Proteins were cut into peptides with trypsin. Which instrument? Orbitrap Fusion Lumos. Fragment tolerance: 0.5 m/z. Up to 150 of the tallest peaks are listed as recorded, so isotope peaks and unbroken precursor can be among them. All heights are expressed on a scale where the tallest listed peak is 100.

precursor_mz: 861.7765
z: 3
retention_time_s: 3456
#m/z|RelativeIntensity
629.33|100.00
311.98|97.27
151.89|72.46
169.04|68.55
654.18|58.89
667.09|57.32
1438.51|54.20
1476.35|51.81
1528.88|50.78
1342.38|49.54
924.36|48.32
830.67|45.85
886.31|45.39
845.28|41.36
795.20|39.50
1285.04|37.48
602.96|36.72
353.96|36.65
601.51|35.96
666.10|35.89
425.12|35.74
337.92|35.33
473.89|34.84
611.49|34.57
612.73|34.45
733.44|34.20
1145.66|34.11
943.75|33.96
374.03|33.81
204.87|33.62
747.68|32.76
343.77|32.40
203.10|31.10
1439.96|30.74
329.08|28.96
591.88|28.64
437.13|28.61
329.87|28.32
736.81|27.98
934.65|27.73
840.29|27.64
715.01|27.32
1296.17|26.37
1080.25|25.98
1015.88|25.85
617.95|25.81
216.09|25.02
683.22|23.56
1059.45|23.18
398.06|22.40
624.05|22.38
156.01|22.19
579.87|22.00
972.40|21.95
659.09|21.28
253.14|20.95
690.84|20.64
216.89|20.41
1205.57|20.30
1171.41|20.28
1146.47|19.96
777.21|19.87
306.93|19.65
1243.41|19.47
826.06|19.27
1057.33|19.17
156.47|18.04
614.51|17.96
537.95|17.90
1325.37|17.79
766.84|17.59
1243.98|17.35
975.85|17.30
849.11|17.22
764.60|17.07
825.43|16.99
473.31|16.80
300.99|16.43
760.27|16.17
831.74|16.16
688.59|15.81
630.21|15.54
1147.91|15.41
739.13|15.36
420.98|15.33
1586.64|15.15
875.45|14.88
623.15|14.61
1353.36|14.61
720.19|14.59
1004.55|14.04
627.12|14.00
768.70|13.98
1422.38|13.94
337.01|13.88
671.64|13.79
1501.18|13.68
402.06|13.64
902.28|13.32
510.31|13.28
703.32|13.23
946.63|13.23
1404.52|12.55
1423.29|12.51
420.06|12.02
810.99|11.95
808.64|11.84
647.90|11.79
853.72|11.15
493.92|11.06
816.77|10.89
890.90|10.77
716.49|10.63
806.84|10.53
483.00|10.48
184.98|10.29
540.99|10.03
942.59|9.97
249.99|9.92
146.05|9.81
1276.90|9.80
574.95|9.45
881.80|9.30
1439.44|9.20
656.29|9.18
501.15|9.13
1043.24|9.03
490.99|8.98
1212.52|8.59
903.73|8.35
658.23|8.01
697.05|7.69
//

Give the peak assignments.
y6+	629.33
y14+	1438.51
b9++	473.89
b12+	1145.66
y3+	329.08
b2+	216.09
y11+	1171.41
b12+ isotope	1146.47
b11++	537.95
b16++	764.60
y6+ isotope	630.21
b8+	875.45
y14++	720.19
b14++ or y13++	671.64
b9+	946.63
y9+ or b19++	942.59
y14+ isotope	1439.44
y5+	501.15

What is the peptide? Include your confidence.
SKKDTLTTAAGAPVADNQNAQTAGPR
Certainty: 95%